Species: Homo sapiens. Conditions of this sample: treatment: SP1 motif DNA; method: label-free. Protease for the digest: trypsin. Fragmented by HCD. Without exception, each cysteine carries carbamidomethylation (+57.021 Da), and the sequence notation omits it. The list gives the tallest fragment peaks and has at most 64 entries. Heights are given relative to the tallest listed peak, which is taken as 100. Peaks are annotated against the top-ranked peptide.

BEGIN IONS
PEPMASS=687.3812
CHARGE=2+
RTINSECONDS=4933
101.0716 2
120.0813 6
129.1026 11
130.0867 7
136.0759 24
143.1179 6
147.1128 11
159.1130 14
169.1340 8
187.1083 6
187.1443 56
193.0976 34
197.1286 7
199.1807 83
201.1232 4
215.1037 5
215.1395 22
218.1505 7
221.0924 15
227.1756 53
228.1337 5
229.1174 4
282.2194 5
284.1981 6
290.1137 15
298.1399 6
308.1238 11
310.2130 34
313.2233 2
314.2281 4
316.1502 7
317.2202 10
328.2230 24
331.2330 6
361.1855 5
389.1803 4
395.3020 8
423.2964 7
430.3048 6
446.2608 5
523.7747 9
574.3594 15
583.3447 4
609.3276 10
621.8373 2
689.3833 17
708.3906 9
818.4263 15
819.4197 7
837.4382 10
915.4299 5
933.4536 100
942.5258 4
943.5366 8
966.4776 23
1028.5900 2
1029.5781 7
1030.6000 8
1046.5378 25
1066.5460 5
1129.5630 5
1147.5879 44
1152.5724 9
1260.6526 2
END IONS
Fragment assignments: [(147.1128, "y1 +K"), (317.2202, "y3 +GL"), (430.3048, "y4 +L"), (574.3594, "y6 +GS"), (689.3833, "y7 +D"), (818.4263, "y8 +E"), (933.4536, "y9 +N[+0.9840]"), (1046.5378, "y10 +I"), (523.7747, "y10++"), (1147.5879, "y11 +T"), (227.1756, "b2 +IL"), (328.2230, "b3 +T"), (129.1026, "y1-H2O"), (130.0867, "y1-NH3"), (1129.5630, "y11-H2O"), (621.8373, "y12-H2O++"), (310.2130, "b3-H2O"), (423.2964, "b4-H2O"), (199.1807, "a2"), (187.1443, "internal-LT-CO"), (197.1286, "internal-LT-H2O"), (201.1232, "internal-SL"), (215.1395, "internal-LT"), (229.1174, "internal-IN[+0.9840]"), (284.1981, "internal-LGL")]
Peptide call: ILTIN[+0.9840]EDGSLGLK - 0.99
Mods: deamidation on N5
Elemental formula: C60H104N14O22
Share of listed intensity explained: 64%
Bond coverage: 9 of 12
Source protein: Zinc finger protein 148 (ZNF148, Q9UQR1)
Location: 154-166
Order taken from the database: G8-S9, G11-L12
Probable second peptide in the scan: GYSVEEVYDLAK [z=2] - y2 218.1505, b2 221.0924, b3 308.1238, y3 331.2330, y4 446.2608, y5 609.3276, y6 708.3906, y7 837.4382, y8 966.4776, y10 1152.5724